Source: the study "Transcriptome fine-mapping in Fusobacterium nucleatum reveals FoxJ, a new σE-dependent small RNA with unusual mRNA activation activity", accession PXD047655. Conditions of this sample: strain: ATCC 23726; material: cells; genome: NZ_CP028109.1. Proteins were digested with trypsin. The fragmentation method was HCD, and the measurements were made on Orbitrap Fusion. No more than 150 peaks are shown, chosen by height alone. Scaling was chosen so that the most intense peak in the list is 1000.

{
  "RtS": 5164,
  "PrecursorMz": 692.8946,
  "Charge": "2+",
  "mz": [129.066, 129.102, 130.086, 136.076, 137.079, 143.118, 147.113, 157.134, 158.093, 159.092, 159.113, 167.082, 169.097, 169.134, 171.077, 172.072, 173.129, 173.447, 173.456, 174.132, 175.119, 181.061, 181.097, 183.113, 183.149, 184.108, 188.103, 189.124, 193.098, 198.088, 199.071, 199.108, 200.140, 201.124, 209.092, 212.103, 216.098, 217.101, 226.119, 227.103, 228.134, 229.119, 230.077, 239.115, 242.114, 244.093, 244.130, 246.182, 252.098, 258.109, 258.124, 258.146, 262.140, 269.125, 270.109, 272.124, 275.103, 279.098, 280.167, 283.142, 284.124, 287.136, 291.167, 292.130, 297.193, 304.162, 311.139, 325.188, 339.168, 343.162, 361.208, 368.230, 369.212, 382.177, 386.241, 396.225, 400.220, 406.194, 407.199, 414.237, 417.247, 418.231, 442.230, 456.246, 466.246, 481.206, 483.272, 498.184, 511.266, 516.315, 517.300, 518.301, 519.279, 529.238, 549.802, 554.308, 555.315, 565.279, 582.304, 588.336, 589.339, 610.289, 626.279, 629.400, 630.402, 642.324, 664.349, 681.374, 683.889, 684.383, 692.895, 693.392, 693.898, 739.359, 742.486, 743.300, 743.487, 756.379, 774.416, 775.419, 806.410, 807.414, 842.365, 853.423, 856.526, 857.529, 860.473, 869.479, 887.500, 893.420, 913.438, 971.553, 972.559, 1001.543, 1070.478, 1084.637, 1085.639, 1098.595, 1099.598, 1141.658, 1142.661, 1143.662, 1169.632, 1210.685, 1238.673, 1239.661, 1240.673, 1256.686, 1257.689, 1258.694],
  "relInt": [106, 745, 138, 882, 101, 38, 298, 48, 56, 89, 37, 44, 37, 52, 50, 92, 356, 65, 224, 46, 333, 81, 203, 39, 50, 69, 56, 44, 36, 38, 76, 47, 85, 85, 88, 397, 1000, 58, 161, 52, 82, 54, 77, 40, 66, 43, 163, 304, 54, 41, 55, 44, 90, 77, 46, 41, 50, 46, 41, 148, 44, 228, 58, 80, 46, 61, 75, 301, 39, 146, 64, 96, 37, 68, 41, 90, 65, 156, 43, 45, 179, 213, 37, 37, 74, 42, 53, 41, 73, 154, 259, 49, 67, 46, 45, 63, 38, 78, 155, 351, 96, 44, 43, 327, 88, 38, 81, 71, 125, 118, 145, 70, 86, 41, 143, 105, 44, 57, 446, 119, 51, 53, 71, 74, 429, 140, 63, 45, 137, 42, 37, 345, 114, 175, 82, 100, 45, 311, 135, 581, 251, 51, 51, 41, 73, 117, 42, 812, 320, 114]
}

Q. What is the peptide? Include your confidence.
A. KN[+0.9840]GIDNILVIER, very strong

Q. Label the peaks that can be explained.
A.
175.119 → y(1) +R
304.162 → y(2) +E
417.247 → y(3) +I
516.315 → y(4) +V
629.400 → y(5) +L
742.486 → y(6) +I
856.526 → y(7) +N
971.553 → y(8) +D
1084.637 → y(9) +I
1141.658 → y(10) +G
1256.686 → y(11) +N[+0.9840]
244.130 → b(2) +KN[+0.9840]
414.237 → b(4) +GI
869.479 → b(8)
158.093 → y(1)-NH3
287.136 → y(2)-NH3
400.220 → y(3)-NH3
1238.673 → y(11)-H2O
1239.661 → y(11)-NH3
226.119 → b(2)-H2O
227.103 → b(2)-NH3
283.142 → b(3)-H2O
284.124 → b(3)-NH3
396.225 → b(4)-H2O
626.279 → b(6)-NH3
739.359 → b(7)-NH3
386.241 → a(4)
683.889 → p-H2O^2+
692.895 → p^2+
343.162 → int. IDN
456.246 → int. IDNI
630.402 → y(5) iso1
693.392 → p^2+ iso1
693.898 → p^2+ iso2
743.487 → y(6) iso1
857.529 → y(7) iso1
972.559 → y(8) iso1
1085.639 → y(9) iso1
1142.661 → y(10) iso1
1143.662 → y(10) iso2
1240.673 → y(11)-NH3 iso1
1257.689 → y(11) iso1
1258.694 → y(11) iso2

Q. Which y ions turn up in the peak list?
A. y1, y2, y3, y4, y5, y6, y7, y8, y9, y10 and y11.

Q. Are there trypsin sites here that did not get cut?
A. 1, namely after K1.

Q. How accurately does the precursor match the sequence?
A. The computed m/z is 692.8934; the error is therefore +1.8 ppm.